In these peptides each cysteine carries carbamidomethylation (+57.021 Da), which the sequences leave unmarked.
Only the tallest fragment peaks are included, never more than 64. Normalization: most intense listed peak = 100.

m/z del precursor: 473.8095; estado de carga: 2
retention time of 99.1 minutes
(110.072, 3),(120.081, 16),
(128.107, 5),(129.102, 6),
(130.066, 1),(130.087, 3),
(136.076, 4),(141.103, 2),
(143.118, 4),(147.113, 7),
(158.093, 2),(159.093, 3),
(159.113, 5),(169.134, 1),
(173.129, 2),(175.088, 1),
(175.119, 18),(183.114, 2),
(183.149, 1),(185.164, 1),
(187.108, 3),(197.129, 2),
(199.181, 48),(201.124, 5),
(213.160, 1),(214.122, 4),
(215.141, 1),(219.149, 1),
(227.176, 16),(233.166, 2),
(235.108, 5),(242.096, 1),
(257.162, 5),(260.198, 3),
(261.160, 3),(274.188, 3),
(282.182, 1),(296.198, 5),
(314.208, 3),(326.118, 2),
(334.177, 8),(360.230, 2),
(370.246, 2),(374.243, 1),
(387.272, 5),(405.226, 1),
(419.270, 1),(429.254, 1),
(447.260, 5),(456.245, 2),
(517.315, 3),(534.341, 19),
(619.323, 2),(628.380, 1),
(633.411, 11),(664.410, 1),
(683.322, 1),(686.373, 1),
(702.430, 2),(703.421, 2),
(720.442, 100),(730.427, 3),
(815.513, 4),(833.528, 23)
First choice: ILSVFLVR - firm, 99%
Elemental formula: C46H79N11O10; Bonds covered: 7 of 7; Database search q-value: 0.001; From protein: Mannosyltransferase (A0A8R1WHX9); Species: Bombyx mori; Observed mass: 945.604 Da
Fragment assignments:
y1+ +R 175.119
y2+ +V 274.188
y3+ +L 387.272
y4+ +F 534.341
y5+ +V 633.411
y6+ +S 720.442
y7+ +L 833.528
b2+ +IL 227.176
b3+ +S 314.208
y1-NH3+ 158.093
y2-NH3+ 257.162
y3-NH3+ 370.246
y4-NH3+ 517.315
y6-H2O+ 702.430
y6-NH3+ 703.421
y7-H2O+ 815.513
b3-H2O+ 296.198
a2+ 199.181
SV-CO internal 159.113
LS-CO internal 173.129
LS-H2O internal 183.114
LV-CO internal 185.164
SV internal 187.108
LS internal 201.124
LV internal 213.160
FL-CO internal 233.166
FL internal 261.160
SVF internal 334.177
VFL internal 360.230
LSVF internal 447.260
imm F 120.081

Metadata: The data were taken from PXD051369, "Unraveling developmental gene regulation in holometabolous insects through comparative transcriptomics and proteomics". The sample analysed here came from Bombyx mori. Experimental condition: material: whole animal; time: pupa, day 3 post-pupation; stage: pupa. Digestion enzyme: trypsin. Fragmentation: HCD; instrument: Orbitrap Exploris 480.